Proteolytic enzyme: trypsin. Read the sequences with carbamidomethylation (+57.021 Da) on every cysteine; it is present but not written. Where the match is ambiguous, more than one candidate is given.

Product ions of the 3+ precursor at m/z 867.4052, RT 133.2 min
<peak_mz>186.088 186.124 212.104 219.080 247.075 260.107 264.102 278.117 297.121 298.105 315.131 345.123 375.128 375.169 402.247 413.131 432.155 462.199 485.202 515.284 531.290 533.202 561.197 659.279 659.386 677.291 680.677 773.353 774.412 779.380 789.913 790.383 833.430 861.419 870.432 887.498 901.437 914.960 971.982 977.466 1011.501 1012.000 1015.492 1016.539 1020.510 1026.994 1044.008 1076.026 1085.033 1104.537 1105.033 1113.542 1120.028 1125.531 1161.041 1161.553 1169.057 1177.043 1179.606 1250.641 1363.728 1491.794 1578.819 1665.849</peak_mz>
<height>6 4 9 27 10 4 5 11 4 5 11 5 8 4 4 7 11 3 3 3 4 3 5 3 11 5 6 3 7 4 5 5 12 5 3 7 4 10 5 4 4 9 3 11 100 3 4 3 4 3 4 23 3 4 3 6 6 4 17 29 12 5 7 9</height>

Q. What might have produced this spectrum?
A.
* DMQGEPNYSSQIAYEIDKEVQR	confident, 99%

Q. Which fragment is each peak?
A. 186.088 = int. QG | 212.104 = int. PN | 219.080 = a2 | 247.075 = b2 | 260.107 = int. MQ | 297.121 = int. QGE-H2O | 315.131 = int. QGE | 375.169 = int. PNY | 402.247 = y3 | 432.155 = b4 | 462.199 = int. PNYS | 531.290 = y4 | 533.202 = a5 | 561.197 = b5 | 659.386 = y5 | 677.291 = int. PNYSSQ | 774.412 = y6 | 789.913 = y13²⁺ | 833.430 = y14²⁺ | 887.498 = y7 | 914.960 = y15²⁺ | 971.982 = y16²⁺ | 1011.501 = y17-H2O²⁺ | 1012.000 = y17-NH3²⁺ | 1016.539 = y8 | 1020.510 = y17²⁺ | 1076.026 = y18-H2O²⁺ | 1085.033 = y18²⁺ | 1104.537 = y19-H2O²⁺ | 1105.033 = y19-NH3²⁺ | 1113.542 = y19²⁺ | 1169.057 = y20-NH3²⁺ | 1179.606 = y9 | 1250.641 = y10 | 1363.728 = y11 | 1491.794 = y12 | 1578.819 = y13 | 1665.849 = y14

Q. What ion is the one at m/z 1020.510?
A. The ion at m/z 1020.510 is y17²⁺, corresponding to the last 17 residues (PNYSSQIAYEIDKEVQR), charge 2+.

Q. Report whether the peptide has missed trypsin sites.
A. n = 1; after K18.

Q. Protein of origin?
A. ATP-dependent zinc metalloprotease FtsH (ftsH, A0A0E7WS66), residues 541 to 562; the same sequence is also encoded elsewhere (other genes: 1).

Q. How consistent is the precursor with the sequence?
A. theoretical_mz=867.4026; error=+3.0 ppm.